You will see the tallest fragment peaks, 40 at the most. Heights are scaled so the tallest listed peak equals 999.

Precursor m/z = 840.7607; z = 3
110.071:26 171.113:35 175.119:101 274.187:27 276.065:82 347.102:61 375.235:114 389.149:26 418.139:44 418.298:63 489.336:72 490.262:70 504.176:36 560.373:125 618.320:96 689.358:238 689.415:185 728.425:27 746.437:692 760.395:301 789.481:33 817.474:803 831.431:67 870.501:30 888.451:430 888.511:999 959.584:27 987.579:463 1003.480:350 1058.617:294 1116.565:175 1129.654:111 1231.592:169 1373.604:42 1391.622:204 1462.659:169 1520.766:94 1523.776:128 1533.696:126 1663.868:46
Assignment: (+304.21)-LAAEGAAVAAC(+57.02)DLDGAAAQDTVR
Probability correct: 0.99
Error: -0.3 ppm; Bonds covered: 22 of 22; Source protein: (3R)-3-hydroxyacyl-CoA dehydrogenase (Hsd17b8, Q6MGB5); Taxon: Rattus norvegicus; Measured neutral mass: 2519.260 Da
Explained peaks:
171.113,internal AV
175.119,y1
274.187,y2
276.065,internal C(+57.02)D
347.102,internal AC(+57.02)D
375.235,y3
389.149,internal C(+57.02)DL
418.139,internal AAC(+57.02)D
418.298,b1
489.336,b2
490.262,y4
504.176,internal C(+57.02)DLD
560.373,b3
618.320,y5
689.358,y6
689.415,b4
728.425,b5-H2O
746.437,b5
760.395,y7
789.481,a6
817.474,b6
831.431,y8
870.501,b7-H2O
888.451,y9
888.511,b7
959.584,a8
987.579,b8
1003.480,y10
1058.617,b9
1116.565,y11
1129.654,b10
1231.592,y12
1373.604,y13-H2O
1391.622,y13
1462.659,y14
1533.696,y15

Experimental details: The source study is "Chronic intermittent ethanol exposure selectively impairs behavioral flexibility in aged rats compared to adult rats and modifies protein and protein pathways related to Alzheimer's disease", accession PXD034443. The sample is from Rattus norvegicus. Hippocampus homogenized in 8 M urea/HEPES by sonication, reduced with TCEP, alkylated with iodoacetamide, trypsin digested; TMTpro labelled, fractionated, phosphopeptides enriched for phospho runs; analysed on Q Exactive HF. Recorded for this sample: material: hippocampus; time: aged (70 weeks old at start); tmt mix: ethanol gavage and water gavage rats; fraction: 13. Protein cleavage by trypsin. The mass spectrometer used for acquisition was Q Exactive HF.